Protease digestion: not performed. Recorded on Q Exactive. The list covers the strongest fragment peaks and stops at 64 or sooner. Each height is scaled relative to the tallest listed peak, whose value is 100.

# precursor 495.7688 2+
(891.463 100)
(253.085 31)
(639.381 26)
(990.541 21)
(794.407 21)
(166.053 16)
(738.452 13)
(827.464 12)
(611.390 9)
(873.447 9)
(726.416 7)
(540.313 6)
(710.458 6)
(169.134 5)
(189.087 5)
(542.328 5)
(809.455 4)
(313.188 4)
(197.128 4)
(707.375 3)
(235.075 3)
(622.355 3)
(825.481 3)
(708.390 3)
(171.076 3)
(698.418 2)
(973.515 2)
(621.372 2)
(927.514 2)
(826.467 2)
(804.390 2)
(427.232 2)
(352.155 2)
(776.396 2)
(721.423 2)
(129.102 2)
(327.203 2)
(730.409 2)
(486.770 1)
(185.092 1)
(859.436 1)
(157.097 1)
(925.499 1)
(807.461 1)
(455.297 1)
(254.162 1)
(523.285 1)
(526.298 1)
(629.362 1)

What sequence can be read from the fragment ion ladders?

The 2+ precursor ion, m/z 495.7688, has neutral mass 989.523 Da.

From a start of water plus a proton (19.018), the y ions read from the C-terminal end:
y1 166.053: +147.035 = M(+15.99)
y2 253.085: +87.032 = S
y3 352.155: +99.070 = V
y 707.375: +355.220 = a gap of unknown composition
y 794.407: +87.032 = S
y 891.463: +97.056 = P
Last y ion to whole peptide (MH+): 99.07 = V

b ions in order from the N-terminus, measured from a proton (1.007):
b2 197.128: +196.121 = a gap consistent with P + V
b 526.298: +329.170 = a gap of unknown composition
b 639.381: +113.083 = L/I
b 738.452: +99.071 = V
b 825.481: +87.029 = S
The last b ion falls 147.04 short of MH+ minus water, which corresponds to M(+15.99)

b 526.298 plus y 707.375 differs from the neutral mass plus two protons by 242.14 = a gap consistent with E + L/I, or K + N

The steps fix VPS<242.14>LVSM(ox), where a mass stands for residues that they leave open. Each L may be isoleucine.

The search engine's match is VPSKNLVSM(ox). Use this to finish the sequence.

242.14 Da is KN, whose residues add up to 242.138.
Whole peptide: calculated 989.522 Da, measured 989.523.

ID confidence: 0.99
Marked peaks:
  166.05 y1
  253.09 y2
  352.16 y3
  707.38 y6
  794.41 y7
  891.46 y8
  197.13 b2
  526.30 b5
  639.38 b6
  738.45 b7
  825.48 b8
  189.09 y2-CH4SO
  235.08 y2-H2O
  730.41 y7-CH4SO
  776.40 y7-H2O
  827.46 y8-CH4SO
  873.45 y8-H2O
  621.37 b6-H2O
  622.36 b6-NH3
  721.42 b7-NH3
  169.13 a2
  611.39 a6
  710.46 a7
  157.10 internal PS-CO
  185.09 internal PS
  313.19 internal PSK
  327.20 internal NLV
  427.23 internal PSKN
  455.30 internal KNLV
  540.31 internal PSKNL